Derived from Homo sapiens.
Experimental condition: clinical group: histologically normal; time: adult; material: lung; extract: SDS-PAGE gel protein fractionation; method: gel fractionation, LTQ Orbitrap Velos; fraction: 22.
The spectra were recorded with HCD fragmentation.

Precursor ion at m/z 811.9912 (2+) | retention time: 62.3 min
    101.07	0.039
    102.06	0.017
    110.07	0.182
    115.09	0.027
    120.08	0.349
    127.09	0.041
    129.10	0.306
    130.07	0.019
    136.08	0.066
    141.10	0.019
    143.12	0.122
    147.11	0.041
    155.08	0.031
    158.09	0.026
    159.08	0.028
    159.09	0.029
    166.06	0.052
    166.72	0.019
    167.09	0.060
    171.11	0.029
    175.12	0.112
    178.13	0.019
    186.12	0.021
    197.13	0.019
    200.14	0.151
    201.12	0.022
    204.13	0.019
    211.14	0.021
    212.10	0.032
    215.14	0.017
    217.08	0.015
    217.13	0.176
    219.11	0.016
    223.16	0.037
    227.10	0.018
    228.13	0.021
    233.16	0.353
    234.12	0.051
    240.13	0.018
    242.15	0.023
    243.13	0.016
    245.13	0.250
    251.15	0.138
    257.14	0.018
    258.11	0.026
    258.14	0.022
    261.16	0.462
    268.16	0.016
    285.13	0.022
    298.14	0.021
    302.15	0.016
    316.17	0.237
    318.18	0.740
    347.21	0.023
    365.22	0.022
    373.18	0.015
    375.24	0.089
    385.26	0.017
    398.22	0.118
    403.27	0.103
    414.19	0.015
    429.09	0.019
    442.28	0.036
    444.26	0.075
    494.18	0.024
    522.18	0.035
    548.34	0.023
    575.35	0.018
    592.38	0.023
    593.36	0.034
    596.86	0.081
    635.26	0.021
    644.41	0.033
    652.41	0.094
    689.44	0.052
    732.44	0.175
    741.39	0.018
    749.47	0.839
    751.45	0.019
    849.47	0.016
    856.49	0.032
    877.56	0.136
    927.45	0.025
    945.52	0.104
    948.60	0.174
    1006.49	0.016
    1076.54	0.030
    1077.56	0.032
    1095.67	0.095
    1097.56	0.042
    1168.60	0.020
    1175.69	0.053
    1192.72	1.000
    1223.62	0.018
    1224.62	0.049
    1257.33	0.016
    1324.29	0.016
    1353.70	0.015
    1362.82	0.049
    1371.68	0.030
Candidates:
1) FLGIPFAKPPLGPLR [high]
Formula: C81H127N19O16 | Bonds covered: 11 of 14 | Residues whose order the peaks leave open: F1-L2, P10-L11, P13-L14
Fragment matches:
120.08  imm. F
127.09  int(GP-CO)
143.12  int(LG-CO)
155.08  int(GP)
158.09  y1-NH3
171.11  int(LG)
175.12  y1
200.14  int(AK)
211.14  int(IP)
217.13  int(PF-CO)
219.11  int(FA)
233.16  a2
245.13  int(PF)
261.16  b2
268.16  int(GIP)
316.17  int(PFA)
318.18  b3
347.21  int(FAK)
365.22  int(PPLG)
375.24  y7^2+
385.26  y3
442.28  y4
444.26  int(PFAK)
548.34  y10^2+
596.86  y11^2+
652.41  y6
732.44  y7-NH3
749.47  y7
877.56  y8
948.60  y9
1095.67  y10
1175.69  y11-NH3
1192.72  y11
1362.82  y13